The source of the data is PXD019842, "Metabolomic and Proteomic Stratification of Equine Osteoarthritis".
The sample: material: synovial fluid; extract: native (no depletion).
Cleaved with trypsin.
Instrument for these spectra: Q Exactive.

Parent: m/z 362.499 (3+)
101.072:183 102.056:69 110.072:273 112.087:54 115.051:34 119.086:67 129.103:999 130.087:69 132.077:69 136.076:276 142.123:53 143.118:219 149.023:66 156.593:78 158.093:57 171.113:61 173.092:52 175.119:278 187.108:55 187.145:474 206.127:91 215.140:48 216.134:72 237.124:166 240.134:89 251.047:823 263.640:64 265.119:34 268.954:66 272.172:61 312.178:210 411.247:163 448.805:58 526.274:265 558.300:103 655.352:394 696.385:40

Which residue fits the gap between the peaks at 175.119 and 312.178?
Here the gap is 137.059, a match for histidine (H) with its residue mass of 137.059.

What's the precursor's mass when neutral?
The m/z less the proton mass (1.00728), all multiplied by 3, is 1084.475 Da.

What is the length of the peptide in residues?
It contains 9 residues.

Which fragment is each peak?
y1 (175.119); y2 (312.178); y2^2+ (156.593); y3 (411.247); y3^2+ (206.127); y4 (526.274); y4^2+ (263.640); y6 (696.385); y1-NH3 (158.093); H immonium (110.072); R-NH3 immonium (112.087)

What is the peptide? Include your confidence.
* NC(cam)DGIDVHR [high, 99%]